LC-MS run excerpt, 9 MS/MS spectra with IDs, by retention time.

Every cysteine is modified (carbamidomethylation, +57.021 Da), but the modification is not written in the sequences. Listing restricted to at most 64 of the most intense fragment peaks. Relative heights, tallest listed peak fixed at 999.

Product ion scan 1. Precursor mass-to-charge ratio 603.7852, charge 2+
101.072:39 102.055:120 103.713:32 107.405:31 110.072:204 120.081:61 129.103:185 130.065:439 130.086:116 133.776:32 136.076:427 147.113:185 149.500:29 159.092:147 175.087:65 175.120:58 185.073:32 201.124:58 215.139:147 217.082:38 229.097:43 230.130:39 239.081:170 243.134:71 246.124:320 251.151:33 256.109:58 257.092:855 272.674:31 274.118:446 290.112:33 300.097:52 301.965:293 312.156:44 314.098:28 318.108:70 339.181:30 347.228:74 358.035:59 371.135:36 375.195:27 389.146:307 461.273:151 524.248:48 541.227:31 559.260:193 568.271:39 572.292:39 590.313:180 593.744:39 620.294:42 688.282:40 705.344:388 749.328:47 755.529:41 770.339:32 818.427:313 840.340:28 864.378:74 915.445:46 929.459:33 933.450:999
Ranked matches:
1. AW(+15.99)DLDENTVK (0.90)
Molecular formula: C52H79N13O20 | Precursor neutral mass: 1205.556 Da
Explained peaks: imm(E) at 102.055 | y_1-H2O at 129.103 | y_1-NH3 at 130.086 | y_1 at 147.113 | imm(W) at 159.092 | int(TV) at 201.124 | a_2 at 246.124 | b_2-H2O at 256.109 | b_2 at 274.118 | int(W(+15.99)D-CO) at 290.112 | int(W(+15.99)D) at 318.108 | y_3 at 347.228 | b_3-H2O at 371.135 | b_3 at 389.146 | y_4 at 461.273 | y_9-H2O++ at 559.260 | y_9++ at 568.271 | y_5 at 590.313 | y_6 at 705.344 | y_7 at 818.427 | y_8-H2O at 915.445 | y_8 at 933.450

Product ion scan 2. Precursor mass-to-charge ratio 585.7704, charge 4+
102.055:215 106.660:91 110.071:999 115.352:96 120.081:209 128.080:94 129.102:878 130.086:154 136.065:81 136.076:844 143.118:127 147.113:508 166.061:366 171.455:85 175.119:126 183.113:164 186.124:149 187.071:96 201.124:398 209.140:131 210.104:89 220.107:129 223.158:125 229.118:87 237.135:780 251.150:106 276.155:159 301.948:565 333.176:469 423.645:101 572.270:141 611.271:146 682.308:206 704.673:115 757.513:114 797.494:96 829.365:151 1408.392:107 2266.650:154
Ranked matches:
1. VHQTYHSDLDGKEFAYDGEK as its M+1 isotope (0.90)
Molecular formula: C103H147N27O36 | Precursor neutral mass: 2339.052 Da (M+1 peak)
Explained peaks: imm(E) at 102.055 | imm(H) at 110.071 | imm(F) at 120.081 | y_1-H2O at 129.102 | y_1-NH3 at 130.086 | imm(Y) at 136.076 | y_1 at 147.113 | int(GK) at 186.124 | int(GE) at 187.071 | int(DL-CO) at 201.124 | a_2 at 209.140 | int(DL) at 229.118 | b_2 at 237.135 | y_2 at 276.155 | y_3 at 333.176 | y_10++ at 572.270 | y_5 at 611.271 | y_6 at 682.308 | y_7 at 829.365

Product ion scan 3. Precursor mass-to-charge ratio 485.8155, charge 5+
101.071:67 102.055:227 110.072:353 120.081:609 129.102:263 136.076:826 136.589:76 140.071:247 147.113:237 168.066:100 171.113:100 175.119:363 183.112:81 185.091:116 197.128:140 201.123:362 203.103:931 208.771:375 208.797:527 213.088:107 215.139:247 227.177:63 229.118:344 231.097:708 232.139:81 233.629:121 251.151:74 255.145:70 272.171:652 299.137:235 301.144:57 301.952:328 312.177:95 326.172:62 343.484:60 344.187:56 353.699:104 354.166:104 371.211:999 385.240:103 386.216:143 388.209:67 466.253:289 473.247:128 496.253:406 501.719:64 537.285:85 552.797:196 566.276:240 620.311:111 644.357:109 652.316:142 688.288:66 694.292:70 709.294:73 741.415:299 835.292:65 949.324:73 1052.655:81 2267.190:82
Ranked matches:
1. TEINSDDHQHDIHNM(+15.99)FSNPR as its M+2 isotope (0.85)
Molecular formula: C99H147N33O37S | Precursor neutral mass: 2424.041 Da (M+2 peak)
Explained peaks: imm(Q) at 101.071 | imm(E) at 102.055 | imm(H) at 110.072 | imm(F) at 120.081 | y_2++ at 136.589 | y_1 at 175.119 | a_2 at 203.103 | b_2-H2O at 213.088 | b_2 at 231.097 | y_2-NH3 at 255.145 | y_2 at 272.171 | int(SNP) at 299.137 | b_3-H2O at 326.172 | b_3 at 344.187 | y_3 at 386.216 | y_4 at 473.247 | y_9++ at 566.276 | y_5 at 620.311 | b_12-H2O++ at 694.292

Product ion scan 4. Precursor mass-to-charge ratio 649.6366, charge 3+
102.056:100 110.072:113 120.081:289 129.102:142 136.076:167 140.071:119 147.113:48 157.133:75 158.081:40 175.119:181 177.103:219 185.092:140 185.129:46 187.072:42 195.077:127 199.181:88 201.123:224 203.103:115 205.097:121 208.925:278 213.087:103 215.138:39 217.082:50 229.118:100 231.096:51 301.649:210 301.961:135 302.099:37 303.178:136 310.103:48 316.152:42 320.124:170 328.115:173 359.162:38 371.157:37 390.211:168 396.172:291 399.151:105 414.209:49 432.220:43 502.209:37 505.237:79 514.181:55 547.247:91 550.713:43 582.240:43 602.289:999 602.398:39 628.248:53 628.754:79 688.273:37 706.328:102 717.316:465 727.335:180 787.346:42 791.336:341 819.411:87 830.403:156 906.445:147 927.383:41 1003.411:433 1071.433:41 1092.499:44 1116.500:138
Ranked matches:
1. GQYHDSVTDIIDPDQSR as its M+1 isotope (0.99)
Molecular formula: C81H124N24O32 | Precursor neutral mass: 1945.888 Da (M+1 peak)
Explained peaks: imm(H) at 110.072 | imm(Y) at 136.076 | y_1 at 175.119 | y_5++ at 301.649 | int(VTD) at 316.152 | int(DPD) at 328.115 | y_6++ at 359.162 | y_3 at 390.211 | b_9++ at 502.209 | y_4 at 505.237 | y_5 at 602.289 | b_6 at 688.273 | y_6 at 717.316 | b_7 at 787.346 | y_7 at 830.403 | b_9 at 1003.411 | b_10 at 1116.500

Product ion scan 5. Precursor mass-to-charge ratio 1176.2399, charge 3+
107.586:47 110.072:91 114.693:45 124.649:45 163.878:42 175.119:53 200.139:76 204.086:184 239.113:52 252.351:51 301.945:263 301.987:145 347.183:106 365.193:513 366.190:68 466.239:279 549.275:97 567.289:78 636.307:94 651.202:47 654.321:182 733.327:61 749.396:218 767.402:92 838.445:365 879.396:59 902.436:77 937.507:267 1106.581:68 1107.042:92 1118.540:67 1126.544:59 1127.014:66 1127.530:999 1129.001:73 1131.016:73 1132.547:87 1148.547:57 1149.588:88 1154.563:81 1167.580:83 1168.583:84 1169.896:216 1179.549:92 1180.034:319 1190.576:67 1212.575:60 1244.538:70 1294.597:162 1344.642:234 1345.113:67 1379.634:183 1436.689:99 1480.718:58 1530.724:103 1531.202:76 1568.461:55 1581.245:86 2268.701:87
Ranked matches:
1. NIHTTSLAVTEPEVNDEFTGDKEAYM(+15.99)ASVLAR as its M+2 isotope (0.85)
Molecular formula: C151H238N40O55S | Precursor neutral mass: 3525.698 Da (M+2 peak)
Explained peaks: imm(H) at 110.072 | y_1 at 175.119 | a_2 at 200.139 | int(HT) at 239.113 | b_3-H2O at 347.183 | b_3 at 365.193 | b_4 at 466.239 | b_5-H2O at 549.275 | b_5 at 567.289 | b_6-H2O at 636.307 | b_6 at 654.321 | b_7-H2O at 749.396 | b_7 at 767.402 | b_8 at 838.445 | y_16++ at 902.436 | b_9 at 937.507 | y_10 at 1126.544 | b_21-H2O++ at 1127.014 | b_21-NH3++ at 1127.530 | y_20++ at 1131.016 | b_11-H2O at 1149.588 | b_11 at 1167.580 | b_11 13C at 1168.583 | prec-NH3+++ at 1169.896 | y_21++ at 1179.549 | y_23++ at 1294.597 | y_25++ at 1379.634

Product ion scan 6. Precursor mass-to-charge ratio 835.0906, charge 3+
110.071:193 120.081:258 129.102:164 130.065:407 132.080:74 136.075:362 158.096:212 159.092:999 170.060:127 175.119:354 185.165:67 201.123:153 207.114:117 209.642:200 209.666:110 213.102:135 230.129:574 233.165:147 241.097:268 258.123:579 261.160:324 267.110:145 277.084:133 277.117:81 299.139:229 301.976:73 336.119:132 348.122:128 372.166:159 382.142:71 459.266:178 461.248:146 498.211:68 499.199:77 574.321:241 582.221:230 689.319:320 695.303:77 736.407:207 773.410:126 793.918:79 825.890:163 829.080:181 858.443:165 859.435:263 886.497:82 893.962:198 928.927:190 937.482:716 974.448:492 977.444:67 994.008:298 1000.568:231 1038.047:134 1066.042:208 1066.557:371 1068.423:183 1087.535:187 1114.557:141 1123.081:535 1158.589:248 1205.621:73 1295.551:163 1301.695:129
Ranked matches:
1. WANGSISAEDGLTGEKIEQELVR as its M+1 isotope (0.99)
Molecular formula: C107H172N30O39 | Precursor neutral mass: 2502.250 Da (M+1 peak)
Explained peaks: imm(W) at 159.092 | y_1 at 175.119 | int(SI) at 201.123 | a_2 at 230.129 | b_2 at 258.123 | b_3 at 372.166 | b_5-H2O at 498.211 | b_5-NH3 at 499.199 | y_13++ at 736.407 | y_6 at 773.410 | y_14++ at 793.918 | prec-NH3+++ at 829.080 | y_15++ at 858.443 | y_7 at 886.497 | y_16++ at 893.962 | y_17++ at 937.482 | y_18++ at 994.008 | y_20++ at 1066.042 | y_21-NH3++ at 1114.557 | y_21++ at 1123.081 | y_22++ at 1158.589 | y_11 at 1301.695

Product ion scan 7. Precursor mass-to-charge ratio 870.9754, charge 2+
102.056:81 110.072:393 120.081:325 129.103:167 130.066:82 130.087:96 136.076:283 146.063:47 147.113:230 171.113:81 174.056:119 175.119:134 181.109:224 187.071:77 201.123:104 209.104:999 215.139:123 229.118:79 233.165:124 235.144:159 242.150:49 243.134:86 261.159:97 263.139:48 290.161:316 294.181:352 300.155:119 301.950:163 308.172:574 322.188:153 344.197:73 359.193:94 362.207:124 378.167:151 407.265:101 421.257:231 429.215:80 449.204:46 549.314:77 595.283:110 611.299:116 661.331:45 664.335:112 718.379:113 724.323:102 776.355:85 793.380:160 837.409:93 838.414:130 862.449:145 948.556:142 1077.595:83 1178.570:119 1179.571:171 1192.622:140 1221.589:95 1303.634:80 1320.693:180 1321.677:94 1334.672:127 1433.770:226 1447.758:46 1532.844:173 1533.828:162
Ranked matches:
1. HAVIQDEPLW(+31.99)IIFK (0.85)
Molecular formula: C83H125N19O22 | Precursor neutral mass: 1739.936 Da
Explained peaks: imm(E) at 102.056 | imm(H) at 110.072 | imm(F) at 120.081 | y_1-H2O at 129.103 | y_1-NH3 at 130.087 | y_1 at 147.113 | int(AV) at 171.113 | a_2 at 181.109 | b_2 at 209.104 | int(IF-CO) at 233.165 | int(IQ) at 242.150 | int(IF) at 261.159 | b_3-H2O at 290.161 | y_2 at 294.181 | b_3 at 308.172 | y_3 at 407.265 | b_4 at 421.257 | int(PLW(+31.99)) at 429.215 | b_5 at 549.314 | b_10++ at 611.299 | b_6 at 664.335 | b_7-NH3 at 776.355 | b_7 at 793.380 | prec-NH3++ at 862.449 | y_7 at 948.556 | y_8 at 1077.595 | y_9 at 1192.622 | b_10 at 1221.589 | y_10 at 1320.693 | b_11 at 1334.672 | y_11 at 1433.770 | b_12 at 1447.758 | y_12 at 1532.844

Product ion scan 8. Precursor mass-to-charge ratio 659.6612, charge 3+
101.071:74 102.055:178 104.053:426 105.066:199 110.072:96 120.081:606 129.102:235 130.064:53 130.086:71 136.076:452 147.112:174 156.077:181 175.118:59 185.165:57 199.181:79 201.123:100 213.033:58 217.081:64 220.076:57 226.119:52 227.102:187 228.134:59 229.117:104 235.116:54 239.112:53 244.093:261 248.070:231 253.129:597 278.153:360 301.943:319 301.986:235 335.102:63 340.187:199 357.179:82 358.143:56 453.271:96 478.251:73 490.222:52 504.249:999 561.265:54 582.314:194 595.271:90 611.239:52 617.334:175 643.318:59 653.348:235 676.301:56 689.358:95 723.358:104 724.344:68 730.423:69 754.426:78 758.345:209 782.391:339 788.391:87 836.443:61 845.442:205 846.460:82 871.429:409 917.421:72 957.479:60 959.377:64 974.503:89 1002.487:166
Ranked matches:
1. GVSHYVDLMQDLIPEMK as its M+2 isotope (0.98)
Molecular formula: C87H139N21O27S2 | Precursor neutral mass: 1975.962 Da (M+2 peak)
Explained peaks: imm(Q) at 101.071 | imm(E) at 102.055 | imm(M) at 104.053 | imm(H) at 110.072 | a_2 at 129.102 | y_1-NH3 at 130.086 | imm(Y) at 136.076 | y_1 at 147.112 | int(DL-CO) at 201.123 | b_3-H2O at 226.119 | int(PE) at 227.102 | int(DL) at 229.117 | int(QD) at 244.093 | y_2 at 278.153 | int(IPE) at 340.187 | int(QDL) at 357.179 | int(PEM) at 358.143 | int(LIPE) at 453.271 | y_8-H2O++ at 478.251 | y_4 at 504.249 | y_5 at 617.334 | b_6 at 643.318 | y_6 at 730.423 | b_7 at 758.345 | y_7 at 845.442 | b_8 at 871.429

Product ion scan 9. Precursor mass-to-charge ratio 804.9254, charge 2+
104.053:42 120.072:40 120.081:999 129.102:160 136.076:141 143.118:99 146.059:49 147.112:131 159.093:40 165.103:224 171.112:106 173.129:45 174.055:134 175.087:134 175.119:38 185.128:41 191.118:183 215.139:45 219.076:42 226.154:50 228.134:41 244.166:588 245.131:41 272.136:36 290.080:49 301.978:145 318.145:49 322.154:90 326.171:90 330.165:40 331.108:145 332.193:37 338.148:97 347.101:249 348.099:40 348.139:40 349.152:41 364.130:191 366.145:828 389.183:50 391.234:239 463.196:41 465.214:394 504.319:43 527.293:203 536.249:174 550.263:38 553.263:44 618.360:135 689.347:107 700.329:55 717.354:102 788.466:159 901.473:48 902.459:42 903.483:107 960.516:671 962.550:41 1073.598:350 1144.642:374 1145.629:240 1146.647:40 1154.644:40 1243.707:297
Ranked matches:
1. FW(+31.99)VALGDGINLFPK (0.90)
Molecular formula: C78H113N17O20 | Precursor neutral mass: 1607.836 Da
Explained peaks: imm(F) at 120.081 | y_1-H2O at 129.102 | int(VA-CO) at 143.118 | y_1 at 147.112 | imm(W) at 159.093 | int(VA) at 171.112 | int(AL) at 185.128 | y_2-H2O at 226.154 | int(IN) at 228.134 | y_2 at 244.166 | int(FP) at 245.131 | int(W(+31.99)V) at 318.145 | a_2 at 338.148 | b_2-H2O at 348.139 | b_2 at 366.145 | int(W(+31.99)VA) at 389.183 | y_3 at 391.234 | b_3 at 465.214 | y_4 at 504.319 | b_4 at 536.249 | y_5 at 618.360 | y_7 at 788.466 | y_8 at 903.483 | y_9 at 960.516 | y_10 at 1073.598 | y_11 at 1144.642 | y_12 at 1243.707

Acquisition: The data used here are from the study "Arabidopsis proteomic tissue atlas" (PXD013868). The biological material was derived from Arabidopsis thaliana. Recorded for this sample: strain: Columbia-0; genotype: wild type. Proteins were digested with trypsin. Instrument: Q Exactive HF; fragmentation: HCD.